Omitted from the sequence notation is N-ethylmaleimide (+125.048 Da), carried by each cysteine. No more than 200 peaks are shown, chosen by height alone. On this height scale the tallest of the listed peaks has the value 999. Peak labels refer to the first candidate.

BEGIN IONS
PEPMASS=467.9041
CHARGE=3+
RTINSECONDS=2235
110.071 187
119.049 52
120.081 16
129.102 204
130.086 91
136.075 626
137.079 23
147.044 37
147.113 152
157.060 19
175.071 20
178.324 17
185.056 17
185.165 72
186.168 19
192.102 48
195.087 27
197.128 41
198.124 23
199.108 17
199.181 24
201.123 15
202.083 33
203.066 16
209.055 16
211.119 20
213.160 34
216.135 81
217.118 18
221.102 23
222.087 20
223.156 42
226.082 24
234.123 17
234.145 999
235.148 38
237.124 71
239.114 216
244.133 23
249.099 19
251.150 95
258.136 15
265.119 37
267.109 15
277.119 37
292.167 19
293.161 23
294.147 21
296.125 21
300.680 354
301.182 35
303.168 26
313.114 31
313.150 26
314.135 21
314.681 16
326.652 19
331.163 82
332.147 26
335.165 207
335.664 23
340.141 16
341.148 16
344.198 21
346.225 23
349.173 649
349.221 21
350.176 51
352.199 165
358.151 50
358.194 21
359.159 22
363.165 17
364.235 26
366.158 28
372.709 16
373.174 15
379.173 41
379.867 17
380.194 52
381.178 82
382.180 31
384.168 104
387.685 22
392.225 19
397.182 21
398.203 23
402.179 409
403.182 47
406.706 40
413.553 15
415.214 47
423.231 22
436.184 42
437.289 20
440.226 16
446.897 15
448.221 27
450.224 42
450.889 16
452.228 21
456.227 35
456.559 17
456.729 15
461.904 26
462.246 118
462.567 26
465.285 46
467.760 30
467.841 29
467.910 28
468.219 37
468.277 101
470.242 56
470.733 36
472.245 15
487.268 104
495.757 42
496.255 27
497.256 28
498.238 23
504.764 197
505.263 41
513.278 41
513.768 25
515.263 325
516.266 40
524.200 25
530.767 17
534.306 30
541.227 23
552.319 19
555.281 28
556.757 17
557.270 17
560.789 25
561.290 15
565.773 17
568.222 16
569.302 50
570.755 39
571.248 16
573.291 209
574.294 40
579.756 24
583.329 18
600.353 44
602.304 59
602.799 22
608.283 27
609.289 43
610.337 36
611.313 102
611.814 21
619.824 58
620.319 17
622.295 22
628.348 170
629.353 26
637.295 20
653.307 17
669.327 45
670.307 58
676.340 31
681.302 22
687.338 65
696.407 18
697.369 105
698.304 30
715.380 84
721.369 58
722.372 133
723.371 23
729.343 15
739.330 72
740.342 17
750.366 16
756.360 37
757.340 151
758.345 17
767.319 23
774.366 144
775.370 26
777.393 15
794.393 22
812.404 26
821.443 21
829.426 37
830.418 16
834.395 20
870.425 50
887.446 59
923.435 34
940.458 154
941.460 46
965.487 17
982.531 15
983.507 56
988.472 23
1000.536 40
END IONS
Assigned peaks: 147.113 -> y1 | 234.145 -> y2 | 349.173 -> y3 | 573.291 -> y5 | 687.338 -> y6 | 774.366 -> y7 | 387.685 -> y7^2 | 887.446 -> y8 | 1000.536 -> y9 | 569.302 -> y10^2 | 379.867 -> y10^3 | 619.824 -> y11^2 | 413.553 -> y11^3 | 265.119 -> b2 | 402.179 -> b3 | 515.263 -> b4 | 258.136 -> b4^2 | 628.348 -> b5 | 314.681 -> b5^2 | 715.380 -> b6 | 358.194 -> b6^2 | 829.426 -> b7 | 415.214 -> b7^2 | 940.458 -> b8 | 470.733 -> b8^2 | 129.102 -> y1-H2O | 130.086 -> y1-NH3 | 216.135 -> y2-H2O | 217.118 -> y2-NH3 | 331.163 -> y3-H2O | 332.147 -> y3-NH3 | 555.281 -> y5-H2O | 669.327 -> y6-H2O | 670.307 -> y6-NH3 | 335.165 -> y6-H2O^2 | 756.360 -> y7-H2O | 757.340 -> y7-NH3 | 379.173 -> y7-NH3^2 | 870.425 -> y8-NH3 | 982.531 -> y9-H2O | 983.507 -> y9-NH3 | 560.789 -> y10-NH3^2 | 611.313 -> y11-NH3^2 | 384.168 -> b3-H2O | 497.256 -> b4-H2O | 610.337 -> b5-H2O | 697.369 -> b6-H2O | 812.404 -> b7-NH3 | 406.706 -> b7-NH3^2 | 923.435 -> b8-NH3 | 237.124 -> a2 | 487.268 -> a4 | 600.353 -> a5 | 461.904 -> precursor-H2O^3 | 467.910 -> precursor^3 | 175.071 -> int DS-CO | 185.056 -> int DS-H2O | 201.123 -> int LS | 202.083 -> int SN | 203.066 -> int DS | 211.119 -> int TH-CO | 221.102 -> int TH-H2O | 223.156 -> int HL-CO | 226.082 -> int NQ(-17.03) | 239.114 -> int TH | 251.150 -> int HL | 313.114 -> int SNQ(-17.03) | 352.199 -> int THL | 364.235 -> int HLL | 465.285 -> int THLL | 110.071 -> imm. H | 136.075 -> imm. Y | 137.079 -> imm. Y+i | 235.148 -> y2+i | 335.664 -> y6-H2O^2+i | 350.176 -> y3+i | 403.182 -> b3+i | 516.266 -> b4+i | 561.290 -> y10-NH3^2+i | 574.294 -> y5+i | 611.814 -> y11-NH3^2+i | 629.353 -> b5+i | 758.345 -> y7-NH3+i | 775.370 -> y7+i | 941.460 -> b8+i
Proposed sequence: YTHLLSNQ(-17.03)LDSK
Assignment confidence: more likely than not, 70%
Not ruled out: other [less likely, 30%]

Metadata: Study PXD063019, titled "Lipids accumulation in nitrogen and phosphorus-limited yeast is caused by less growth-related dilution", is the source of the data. The study covers Yarrowia lipolytica and Rhodotorula toruloides. Sample details: strain: IFO0880; material: cells; method: label-free data-dependent acquisition, Orbitrap Fusion Lumos. Proteolysis: trypsin. MS2 fragmentation method: HCD.